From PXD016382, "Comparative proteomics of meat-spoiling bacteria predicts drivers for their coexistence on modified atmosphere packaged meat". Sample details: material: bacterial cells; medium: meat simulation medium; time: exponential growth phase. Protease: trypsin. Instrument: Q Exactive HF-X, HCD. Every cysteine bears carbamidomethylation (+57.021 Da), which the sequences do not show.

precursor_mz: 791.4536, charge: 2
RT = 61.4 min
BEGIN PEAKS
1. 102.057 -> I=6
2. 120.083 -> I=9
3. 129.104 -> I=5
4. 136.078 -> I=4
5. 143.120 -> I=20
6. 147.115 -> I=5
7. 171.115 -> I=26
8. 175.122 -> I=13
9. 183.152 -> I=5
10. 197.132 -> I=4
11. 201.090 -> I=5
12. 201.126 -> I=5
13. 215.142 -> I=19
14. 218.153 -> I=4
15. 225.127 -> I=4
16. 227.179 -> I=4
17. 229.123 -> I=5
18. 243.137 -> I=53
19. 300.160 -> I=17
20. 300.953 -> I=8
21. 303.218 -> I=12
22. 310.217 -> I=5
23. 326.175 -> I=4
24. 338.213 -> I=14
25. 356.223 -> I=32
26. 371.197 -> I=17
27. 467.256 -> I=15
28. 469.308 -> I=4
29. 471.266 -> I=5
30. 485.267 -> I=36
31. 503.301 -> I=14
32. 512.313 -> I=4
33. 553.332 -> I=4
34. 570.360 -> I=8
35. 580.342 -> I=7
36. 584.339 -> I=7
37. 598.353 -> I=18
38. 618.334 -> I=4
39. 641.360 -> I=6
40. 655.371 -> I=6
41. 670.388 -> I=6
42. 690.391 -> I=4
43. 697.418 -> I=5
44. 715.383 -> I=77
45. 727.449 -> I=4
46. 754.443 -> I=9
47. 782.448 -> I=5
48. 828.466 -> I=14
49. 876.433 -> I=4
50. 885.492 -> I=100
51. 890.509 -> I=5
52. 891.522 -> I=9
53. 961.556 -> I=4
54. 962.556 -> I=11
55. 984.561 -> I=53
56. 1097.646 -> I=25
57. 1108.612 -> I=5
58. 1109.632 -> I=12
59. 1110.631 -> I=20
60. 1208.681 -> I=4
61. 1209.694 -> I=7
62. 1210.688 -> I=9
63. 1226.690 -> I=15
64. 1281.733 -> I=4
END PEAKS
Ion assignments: 175.122 (y1+ +R), 303.218 (y2+ +K), 503.301 (y4+ +AE), 618.334 (y5+ +D), 715.383 (y6+ +P), 828.466 (y7+ +I), 885.492 (y8+ +G), 984.561 (y9+ +V), 1097.646 (y10+ +L), 1226.690 (y11+ +E), 670.388 (y12++ +L), 243.137 (b2+ +EL), 356.223 (b3+ +L), 485.267 (b4+ +E), 598.353 (b5+ +L), 697.418 (b6+ +V), 754.443 (b7+ +G), 1208.681 (y11-H2O+), 225.127 (b2-H2O+), 338.213 (b3-H2O+), 467.256 (b4-H2O+), 580.342 (b5-H2O+), 102.057 (a1+), 215.142 (a2+), 570.360 (a5+), 782.448 (precursor-H2O++), 143.120 (internal GI-CO), 171.115 (internal GI), 201.090 (internal AE), 227.179 (internal LL), 326.175 (internal IPD), 469.308 (internal LLEL)
Match: ELLELVGIPDAEKR
Confidence: high, 99%
Could also be: none in contention
Mods: none | Chemical formula: C70H120N18O23 | Monoisotopic mass: 1580.8774 Da | Precursor error: +9.6 ppm | Matched intensity: 74% | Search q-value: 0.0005 | From protein: ABC transporter ATP-binding protein (oppD, A0A1D2K3E4) | Location: 137-150 | Organism: Brochothrix thermosphacta | Specificity: one end was not made by the enzyme